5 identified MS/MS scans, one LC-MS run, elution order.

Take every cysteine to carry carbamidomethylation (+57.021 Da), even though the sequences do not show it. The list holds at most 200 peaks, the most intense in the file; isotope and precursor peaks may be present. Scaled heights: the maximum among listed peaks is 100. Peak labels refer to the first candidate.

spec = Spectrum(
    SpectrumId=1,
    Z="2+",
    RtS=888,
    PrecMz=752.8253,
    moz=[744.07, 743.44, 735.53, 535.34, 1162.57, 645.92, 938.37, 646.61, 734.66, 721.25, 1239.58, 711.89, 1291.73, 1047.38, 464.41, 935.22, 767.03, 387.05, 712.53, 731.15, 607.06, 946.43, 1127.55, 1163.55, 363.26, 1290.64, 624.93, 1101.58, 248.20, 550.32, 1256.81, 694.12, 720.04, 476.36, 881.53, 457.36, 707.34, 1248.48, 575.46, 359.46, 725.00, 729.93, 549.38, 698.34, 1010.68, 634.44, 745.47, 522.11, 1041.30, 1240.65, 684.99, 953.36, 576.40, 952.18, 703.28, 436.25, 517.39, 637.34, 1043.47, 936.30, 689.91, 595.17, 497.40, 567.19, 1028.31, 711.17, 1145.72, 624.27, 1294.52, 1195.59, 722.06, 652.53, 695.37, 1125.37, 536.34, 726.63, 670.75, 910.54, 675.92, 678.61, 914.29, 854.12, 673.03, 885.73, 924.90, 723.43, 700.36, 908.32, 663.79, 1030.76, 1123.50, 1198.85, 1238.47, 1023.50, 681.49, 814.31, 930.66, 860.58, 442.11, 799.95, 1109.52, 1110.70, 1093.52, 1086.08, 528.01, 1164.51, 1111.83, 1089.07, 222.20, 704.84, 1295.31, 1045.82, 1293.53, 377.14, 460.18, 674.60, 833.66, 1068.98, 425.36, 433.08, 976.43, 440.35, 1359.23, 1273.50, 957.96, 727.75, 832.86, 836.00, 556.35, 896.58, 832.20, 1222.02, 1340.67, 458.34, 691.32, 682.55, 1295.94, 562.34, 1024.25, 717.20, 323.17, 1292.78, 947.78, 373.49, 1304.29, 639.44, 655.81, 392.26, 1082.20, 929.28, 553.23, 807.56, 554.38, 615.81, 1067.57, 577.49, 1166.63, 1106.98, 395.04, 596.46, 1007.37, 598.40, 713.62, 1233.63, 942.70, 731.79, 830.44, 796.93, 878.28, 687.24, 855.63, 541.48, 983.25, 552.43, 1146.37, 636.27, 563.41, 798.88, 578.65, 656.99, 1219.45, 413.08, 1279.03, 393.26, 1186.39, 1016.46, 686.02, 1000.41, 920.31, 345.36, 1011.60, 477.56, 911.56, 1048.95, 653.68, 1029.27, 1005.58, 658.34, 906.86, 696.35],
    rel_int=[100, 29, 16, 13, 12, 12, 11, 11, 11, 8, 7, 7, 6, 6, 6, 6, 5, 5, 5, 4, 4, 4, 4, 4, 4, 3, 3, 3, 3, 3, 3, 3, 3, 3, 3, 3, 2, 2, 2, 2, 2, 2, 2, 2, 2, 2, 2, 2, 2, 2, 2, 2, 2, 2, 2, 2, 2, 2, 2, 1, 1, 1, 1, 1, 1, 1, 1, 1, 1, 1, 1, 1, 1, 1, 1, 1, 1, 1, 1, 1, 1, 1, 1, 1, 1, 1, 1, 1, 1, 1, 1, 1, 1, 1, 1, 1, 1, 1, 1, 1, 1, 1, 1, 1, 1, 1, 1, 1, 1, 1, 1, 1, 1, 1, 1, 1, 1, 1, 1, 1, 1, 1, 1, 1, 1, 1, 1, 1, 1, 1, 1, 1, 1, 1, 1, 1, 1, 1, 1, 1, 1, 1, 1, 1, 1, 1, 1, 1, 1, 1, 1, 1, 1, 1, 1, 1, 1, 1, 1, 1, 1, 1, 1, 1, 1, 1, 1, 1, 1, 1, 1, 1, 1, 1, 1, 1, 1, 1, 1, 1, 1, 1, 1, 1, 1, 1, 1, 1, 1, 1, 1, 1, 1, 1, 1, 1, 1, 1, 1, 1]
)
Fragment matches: y2 (248.20) | y3 (363.26) | y4 (464.41) | y5 (535.34) | y7 (721.25) | y8 (881.53) | y9 (938.37) | y10 (1101.58) | y11 (1248.48) | y11 2+ (624.93) | b3-NH3 (387.05) | b4-H2O (549.38) | b4-NH3 (550.32) | b11-H2O (1239.58) | precursor-H2O 2+ (744.07) | y5 M+1 (536.34) | y7 M+1 (722.06) | b11-H2O M+1 (1240.65)
Best candidate: QQM[Oxidation]YGCSVATDTK
Confidence in the match: 99%
PTMs: oxidation on M3 | Share of listed intensity explained: 36% | Order taken from the database: S7-V8, T12-K13

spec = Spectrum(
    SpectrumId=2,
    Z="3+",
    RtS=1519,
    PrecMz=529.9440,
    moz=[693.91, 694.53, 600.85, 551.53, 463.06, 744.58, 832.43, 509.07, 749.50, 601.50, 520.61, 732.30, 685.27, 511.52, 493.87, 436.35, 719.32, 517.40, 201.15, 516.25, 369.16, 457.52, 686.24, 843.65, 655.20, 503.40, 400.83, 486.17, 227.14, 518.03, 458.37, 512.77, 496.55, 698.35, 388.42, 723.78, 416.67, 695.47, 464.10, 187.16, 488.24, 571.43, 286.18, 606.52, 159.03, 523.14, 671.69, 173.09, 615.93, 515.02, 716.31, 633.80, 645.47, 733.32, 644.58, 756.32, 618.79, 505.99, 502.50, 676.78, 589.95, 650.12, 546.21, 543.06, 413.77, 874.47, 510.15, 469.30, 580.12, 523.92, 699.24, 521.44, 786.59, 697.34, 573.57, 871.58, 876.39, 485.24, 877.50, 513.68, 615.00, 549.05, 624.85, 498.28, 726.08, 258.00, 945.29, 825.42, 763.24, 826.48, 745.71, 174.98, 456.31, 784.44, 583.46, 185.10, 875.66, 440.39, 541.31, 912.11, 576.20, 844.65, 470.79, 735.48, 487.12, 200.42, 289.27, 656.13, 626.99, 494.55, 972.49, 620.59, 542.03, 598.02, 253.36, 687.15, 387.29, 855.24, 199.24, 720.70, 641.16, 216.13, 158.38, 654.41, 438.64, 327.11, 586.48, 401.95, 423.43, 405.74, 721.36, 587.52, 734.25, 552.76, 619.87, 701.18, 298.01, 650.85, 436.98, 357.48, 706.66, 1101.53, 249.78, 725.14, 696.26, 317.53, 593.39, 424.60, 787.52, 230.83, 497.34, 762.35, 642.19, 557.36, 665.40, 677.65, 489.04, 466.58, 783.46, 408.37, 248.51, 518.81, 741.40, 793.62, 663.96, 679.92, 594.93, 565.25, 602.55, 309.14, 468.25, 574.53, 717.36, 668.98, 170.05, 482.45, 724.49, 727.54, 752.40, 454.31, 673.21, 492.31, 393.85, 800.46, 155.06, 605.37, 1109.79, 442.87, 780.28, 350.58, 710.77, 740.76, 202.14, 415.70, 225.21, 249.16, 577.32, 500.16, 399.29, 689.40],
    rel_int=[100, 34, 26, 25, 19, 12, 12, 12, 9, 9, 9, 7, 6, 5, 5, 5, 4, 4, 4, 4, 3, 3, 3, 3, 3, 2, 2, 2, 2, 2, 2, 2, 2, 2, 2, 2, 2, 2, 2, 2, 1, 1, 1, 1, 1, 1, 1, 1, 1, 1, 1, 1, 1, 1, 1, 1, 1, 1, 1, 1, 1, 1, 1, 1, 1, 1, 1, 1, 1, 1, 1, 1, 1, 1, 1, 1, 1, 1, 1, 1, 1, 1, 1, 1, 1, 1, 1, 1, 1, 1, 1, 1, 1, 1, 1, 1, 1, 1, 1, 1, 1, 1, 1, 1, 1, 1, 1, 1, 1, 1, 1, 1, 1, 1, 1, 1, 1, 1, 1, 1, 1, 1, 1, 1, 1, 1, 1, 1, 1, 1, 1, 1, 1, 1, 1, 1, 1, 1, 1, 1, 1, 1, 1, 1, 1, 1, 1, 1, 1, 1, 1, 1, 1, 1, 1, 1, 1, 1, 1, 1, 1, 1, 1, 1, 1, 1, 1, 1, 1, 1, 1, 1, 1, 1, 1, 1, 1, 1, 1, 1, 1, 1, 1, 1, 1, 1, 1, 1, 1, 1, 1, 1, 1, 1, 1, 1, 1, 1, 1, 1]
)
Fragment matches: y4 (516.25) | y8 2+ (436.35) | y9 2+ (493.87) | y10 2+ (551.53) | y12 2+ (693.91) | y12 3+ (463.06) | y13 2+ (744.58) | b2 (201.15) | b4 (486.17) | b3-H2O (369.16) | b4 M+1 (487.12)
Best candidate: VTWVDDAGKVQVNR via the M+1 peak
Confidence in the match: 85%
Other possibilities: VTWVDDAGKVQ[Deamidated]VNR 5%
The 1 Da shift has two readings: isotope or deamidation.
PTMs: none | Share of listed intensity explained: 39% | Order taken from the database: W3-V4, A7-V10, Q11-R14

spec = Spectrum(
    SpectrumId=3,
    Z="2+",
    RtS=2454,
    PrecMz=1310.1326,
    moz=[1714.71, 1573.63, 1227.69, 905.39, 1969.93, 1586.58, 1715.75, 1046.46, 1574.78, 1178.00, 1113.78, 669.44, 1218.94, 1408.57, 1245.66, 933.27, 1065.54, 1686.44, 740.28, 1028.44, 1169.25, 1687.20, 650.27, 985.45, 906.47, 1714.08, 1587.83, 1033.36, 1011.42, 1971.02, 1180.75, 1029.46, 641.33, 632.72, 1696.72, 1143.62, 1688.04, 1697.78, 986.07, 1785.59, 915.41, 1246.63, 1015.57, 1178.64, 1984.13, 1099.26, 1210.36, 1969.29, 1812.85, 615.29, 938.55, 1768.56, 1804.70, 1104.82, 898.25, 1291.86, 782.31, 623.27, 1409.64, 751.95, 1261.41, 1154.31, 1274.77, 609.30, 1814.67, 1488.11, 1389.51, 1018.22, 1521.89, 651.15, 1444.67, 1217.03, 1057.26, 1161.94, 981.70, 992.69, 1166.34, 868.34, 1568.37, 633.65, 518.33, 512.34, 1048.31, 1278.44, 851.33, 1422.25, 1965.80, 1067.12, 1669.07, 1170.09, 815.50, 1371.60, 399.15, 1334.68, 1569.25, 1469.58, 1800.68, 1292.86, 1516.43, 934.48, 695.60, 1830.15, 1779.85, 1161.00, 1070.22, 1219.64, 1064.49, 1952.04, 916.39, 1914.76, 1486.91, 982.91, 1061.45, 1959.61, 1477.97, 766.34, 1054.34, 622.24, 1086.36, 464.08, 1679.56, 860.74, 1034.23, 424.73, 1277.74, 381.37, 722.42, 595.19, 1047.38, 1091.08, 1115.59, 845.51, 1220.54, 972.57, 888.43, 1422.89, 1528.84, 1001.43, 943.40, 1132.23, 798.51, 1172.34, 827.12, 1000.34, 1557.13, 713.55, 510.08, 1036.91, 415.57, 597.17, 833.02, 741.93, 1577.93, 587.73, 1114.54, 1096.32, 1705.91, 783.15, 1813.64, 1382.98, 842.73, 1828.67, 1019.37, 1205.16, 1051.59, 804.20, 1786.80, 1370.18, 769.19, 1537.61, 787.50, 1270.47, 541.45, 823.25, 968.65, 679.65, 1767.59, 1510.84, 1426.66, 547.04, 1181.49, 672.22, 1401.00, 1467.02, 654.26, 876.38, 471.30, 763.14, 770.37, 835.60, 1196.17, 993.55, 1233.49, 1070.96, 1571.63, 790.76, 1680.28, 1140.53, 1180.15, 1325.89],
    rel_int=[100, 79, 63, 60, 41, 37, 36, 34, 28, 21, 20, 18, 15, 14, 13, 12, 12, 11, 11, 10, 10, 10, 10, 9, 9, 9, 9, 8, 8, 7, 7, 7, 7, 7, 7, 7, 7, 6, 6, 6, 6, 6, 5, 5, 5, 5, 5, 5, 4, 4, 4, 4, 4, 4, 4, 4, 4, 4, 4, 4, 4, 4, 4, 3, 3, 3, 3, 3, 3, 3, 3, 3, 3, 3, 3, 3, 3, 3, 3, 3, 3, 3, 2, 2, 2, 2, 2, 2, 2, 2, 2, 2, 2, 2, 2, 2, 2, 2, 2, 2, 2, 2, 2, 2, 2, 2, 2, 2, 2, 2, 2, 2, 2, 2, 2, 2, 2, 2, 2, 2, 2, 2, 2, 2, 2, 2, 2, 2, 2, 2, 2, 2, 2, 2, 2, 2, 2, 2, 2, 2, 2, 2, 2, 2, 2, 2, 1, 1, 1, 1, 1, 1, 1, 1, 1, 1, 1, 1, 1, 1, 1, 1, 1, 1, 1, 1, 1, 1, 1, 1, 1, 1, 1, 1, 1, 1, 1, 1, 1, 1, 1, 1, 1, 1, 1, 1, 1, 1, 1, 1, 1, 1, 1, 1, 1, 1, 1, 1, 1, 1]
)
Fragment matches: y8 (905.39) | y9 (1033.36) | y11 (1261.41) | y12 (1389.51) | y14 (1573.63) | y18 (1969.93) | y18 2+ (985.45) | y22 2+ (1217.03) | b6 (650.27) | b9 (933.27) | b10 (1046.46) | b15 (1586.58) | b16 (1714.71) | b21 2+ (1113.78) | b22 2+ (1178.00) | b23 2+ (1227.69) | y12-H2O (1371.60) | b9-H2O (915.41) | b10-H2O (1028.44) | b14-H2O (1469.58) | b16-H2O (1696.72) | b19-H2O (1965.80) | b6 M+1 (651.15) | y8 M+1 (906.47) | b9-H2O M+1 (916.39) | y9 M+1 (1034.23) | b10 M+1 (1047.38) | y14 M+1 (1574.78) | b16 M+1 (1715.75) | y18 M+1 (1971.02)
Best candidate: GEFSNDPSVIPSKEVQPGDEIEVF
Confidence in the match: 99%
PTMs: none | Share of listed intensity explained: 55% | Order taken from the database: G1-E2, F3-D6, P7-V9, P11-S12, E14-V15, P17-I21

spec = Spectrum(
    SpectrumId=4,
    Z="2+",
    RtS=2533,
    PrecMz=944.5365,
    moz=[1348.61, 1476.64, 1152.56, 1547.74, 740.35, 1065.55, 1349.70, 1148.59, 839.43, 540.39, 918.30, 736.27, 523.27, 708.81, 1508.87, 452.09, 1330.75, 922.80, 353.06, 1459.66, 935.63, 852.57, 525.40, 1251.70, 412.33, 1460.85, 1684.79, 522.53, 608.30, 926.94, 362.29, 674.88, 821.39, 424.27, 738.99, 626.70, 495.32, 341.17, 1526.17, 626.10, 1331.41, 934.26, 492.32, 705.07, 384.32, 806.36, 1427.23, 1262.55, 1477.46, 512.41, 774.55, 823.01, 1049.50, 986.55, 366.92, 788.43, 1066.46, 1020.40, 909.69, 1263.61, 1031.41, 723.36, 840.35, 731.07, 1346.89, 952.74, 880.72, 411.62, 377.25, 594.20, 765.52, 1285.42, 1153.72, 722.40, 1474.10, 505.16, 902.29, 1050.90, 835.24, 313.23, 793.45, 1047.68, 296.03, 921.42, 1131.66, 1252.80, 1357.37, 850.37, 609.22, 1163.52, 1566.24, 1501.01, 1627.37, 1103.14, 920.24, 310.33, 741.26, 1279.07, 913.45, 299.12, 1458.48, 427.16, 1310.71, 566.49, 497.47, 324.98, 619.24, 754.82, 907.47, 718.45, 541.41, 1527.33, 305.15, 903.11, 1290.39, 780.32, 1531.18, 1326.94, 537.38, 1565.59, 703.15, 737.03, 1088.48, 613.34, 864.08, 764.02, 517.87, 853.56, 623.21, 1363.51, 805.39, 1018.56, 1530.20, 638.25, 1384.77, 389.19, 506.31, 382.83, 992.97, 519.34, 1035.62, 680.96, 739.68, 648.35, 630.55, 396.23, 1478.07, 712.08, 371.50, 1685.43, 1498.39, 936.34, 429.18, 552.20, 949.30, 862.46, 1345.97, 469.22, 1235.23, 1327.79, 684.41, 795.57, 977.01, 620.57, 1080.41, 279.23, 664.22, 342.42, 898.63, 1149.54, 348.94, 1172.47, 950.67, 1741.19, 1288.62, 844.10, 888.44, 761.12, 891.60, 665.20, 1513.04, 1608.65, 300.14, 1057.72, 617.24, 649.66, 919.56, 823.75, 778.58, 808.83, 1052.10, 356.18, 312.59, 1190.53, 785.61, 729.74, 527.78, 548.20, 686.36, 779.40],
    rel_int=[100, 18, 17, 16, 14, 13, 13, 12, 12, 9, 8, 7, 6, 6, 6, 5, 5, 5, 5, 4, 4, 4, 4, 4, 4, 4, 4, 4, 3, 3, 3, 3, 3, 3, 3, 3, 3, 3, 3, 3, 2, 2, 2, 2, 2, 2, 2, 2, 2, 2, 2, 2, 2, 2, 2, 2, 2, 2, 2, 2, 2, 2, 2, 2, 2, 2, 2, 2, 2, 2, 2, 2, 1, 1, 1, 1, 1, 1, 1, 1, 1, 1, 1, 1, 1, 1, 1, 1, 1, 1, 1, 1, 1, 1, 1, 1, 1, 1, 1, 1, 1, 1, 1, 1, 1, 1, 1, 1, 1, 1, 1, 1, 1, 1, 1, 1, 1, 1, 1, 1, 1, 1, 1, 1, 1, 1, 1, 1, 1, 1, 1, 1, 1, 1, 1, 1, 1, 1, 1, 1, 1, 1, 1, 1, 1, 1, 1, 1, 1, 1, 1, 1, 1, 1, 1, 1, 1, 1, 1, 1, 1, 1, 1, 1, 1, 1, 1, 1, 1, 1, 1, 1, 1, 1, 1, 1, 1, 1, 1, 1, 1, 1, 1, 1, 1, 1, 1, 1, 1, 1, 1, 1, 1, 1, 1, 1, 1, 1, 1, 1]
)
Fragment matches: y4 (362.29) | y5 (525.40) | y7 (740.35) | y8 (839.43) | y10 (1065.55) | y11 (1152.56) | y12 (1251.70) | y13 (1348.61) | y13 2+ (674.88) | y14 (1476.64) | y14 2+ (738.99) | y15 (1547.74) | y15 2+ (774.55) | y17 2+ (852.57) | b4 (341.17) | b5 (412.33) | b6 (540.39) | b8 (736.27) | b12 (1148.59) | b13 (1262.55) | b17 (1684.79) | y6-H2O (608.30) | y8-H2O (821.39) | y13-H2O (1330.75) | y14-NH3 (1459.66) | b6-NH3 (523.27) | b9-NH3 (806.36) | b10-H2O (918.30) | b15-H2O (1508.87) | a5 (384.32) | a6 (512.41) | b6 M+1 (541.41) | y6-H2O M+1 (609.22) | y7 M+1 (741.26) | y8 M+1 (840.35) | y10 M+1 (1066.46) | b12 M+1 (1149.54) | y11 M+1 (1153.72) | y12 M+1 (1252.80) | b13 M+1 (1263.61) | y13 M+1 (1349.70) | y14-NH3 M+1 (1460.85) | y14 M+1 (1477.46)
Best candidate: AIGVAQPVSILVNTYGTGK
Confidence in the match: 99%
PTMs: none | Share of listed intensity explained: 64% | Order taken from the database: A1-I2, G3-V4, G16-T17, G18-K19

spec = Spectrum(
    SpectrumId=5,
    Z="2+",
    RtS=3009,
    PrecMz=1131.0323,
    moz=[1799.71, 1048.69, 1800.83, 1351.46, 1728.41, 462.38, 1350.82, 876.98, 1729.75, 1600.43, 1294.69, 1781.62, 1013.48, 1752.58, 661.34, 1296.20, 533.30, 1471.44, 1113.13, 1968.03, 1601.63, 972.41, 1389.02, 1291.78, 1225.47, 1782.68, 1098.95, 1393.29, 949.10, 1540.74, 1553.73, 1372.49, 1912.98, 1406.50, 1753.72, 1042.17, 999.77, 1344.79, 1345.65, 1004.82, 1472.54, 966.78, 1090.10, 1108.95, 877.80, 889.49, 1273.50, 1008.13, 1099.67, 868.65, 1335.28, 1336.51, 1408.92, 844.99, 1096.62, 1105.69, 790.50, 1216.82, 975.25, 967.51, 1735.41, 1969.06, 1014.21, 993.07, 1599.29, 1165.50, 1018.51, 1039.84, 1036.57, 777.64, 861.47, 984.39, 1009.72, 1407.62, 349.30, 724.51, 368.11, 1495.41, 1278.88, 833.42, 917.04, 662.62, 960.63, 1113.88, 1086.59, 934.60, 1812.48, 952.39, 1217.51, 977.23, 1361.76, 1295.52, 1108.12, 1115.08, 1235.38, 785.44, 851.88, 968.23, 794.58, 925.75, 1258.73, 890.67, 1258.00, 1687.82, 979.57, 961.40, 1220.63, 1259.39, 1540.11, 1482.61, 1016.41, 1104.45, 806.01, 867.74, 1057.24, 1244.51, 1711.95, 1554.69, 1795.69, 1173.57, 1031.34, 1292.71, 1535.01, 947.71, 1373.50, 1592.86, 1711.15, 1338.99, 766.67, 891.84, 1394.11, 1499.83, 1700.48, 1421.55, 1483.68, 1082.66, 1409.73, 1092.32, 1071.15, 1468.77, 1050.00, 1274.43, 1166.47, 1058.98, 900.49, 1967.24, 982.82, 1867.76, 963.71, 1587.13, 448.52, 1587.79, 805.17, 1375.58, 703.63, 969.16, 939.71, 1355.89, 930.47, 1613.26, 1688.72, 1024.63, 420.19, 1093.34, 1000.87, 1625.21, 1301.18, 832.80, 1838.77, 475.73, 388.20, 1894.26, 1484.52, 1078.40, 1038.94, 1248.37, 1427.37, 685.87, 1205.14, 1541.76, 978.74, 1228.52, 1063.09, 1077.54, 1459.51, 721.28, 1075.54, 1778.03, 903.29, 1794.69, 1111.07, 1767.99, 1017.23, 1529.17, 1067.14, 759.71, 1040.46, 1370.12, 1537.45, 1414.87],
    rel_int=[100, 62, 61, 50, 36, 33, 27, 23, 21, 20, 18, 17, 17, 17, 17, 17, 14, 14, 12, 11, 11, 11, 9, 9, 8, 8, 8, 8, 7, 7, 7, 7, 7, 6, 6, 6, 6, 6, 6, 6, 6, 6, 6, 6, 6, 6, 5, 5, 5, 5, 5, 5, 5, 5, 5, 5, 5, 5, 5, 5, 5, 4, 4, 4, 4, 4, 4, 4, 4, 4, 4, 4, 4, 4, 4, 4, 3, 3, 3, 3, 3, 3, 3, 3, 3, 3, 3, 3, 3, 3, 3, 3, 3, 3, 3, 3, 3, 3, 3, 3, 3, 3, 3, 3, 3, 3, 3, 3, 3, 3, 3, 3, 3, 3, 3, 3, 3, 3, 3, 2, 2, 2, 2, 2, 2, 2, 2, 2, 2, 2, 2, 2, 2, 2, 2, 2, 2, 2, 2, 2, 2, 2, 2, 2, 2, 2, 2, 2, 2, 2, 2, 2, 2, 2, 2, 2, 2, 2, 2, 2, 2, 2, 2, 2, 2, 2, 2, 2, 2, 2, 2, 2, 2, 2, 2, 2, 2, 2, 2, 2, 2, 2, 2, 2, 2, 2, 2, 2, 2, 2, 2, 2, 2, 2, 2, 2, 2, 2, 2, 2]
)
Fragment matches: y4 (462.38) | y5 (533.30) | y6 (661.34) | y7 (790.50) | y8 (889.49) | y9 (1036.57) | y10 (1165.50) | y11 (1294.69) | y13 (1540.74) | y15 (1752.58) | y15 2+ (876.98) | y16 (1867.76) | b8 (967.51) | b10 (1225.47) | b11 (1372.49) | b12 (1471.44) | b13 (1600.43) | b14 (1728.41) | b15 (1799.71) | b17 (1968.03) | b18 2+ (1048.69) | y9-H2O (1018.51) | y12-H2O (1375.58) | b15-H2O (1781.62) | y8 M+1 (890.67) | y10 M+1 (1166.47) | y11 M+1 (1295.52) | b11 M+1 (1373.50) | b12 M+1 (1472.54) | y13 M+1 (1541.76) | y15 M+1 (1753.72) | b15 M+1 (1800.83) | b17 M+1 (1969.06)
Best candidate: VFFDPDFVEEM[Oxidation]VEKAPAQF
Confidence in the match: 99%
PTMs: oxidation on M11 | Share of listed intensity explained: 44% | Order taken from the database: V1-F3, P5-D6, F7-V8, P16-A17

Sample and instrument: Species listed for the study: Acetobacterium wieringae and Anaerotignum neopropionicum DSM 3847. Enzyme used for proteolysis: trypsin. Peptides were fragmented with CID and the spectra were recorded on LTQ Orbitrap. Fragment tolerance: 0.5 m/z.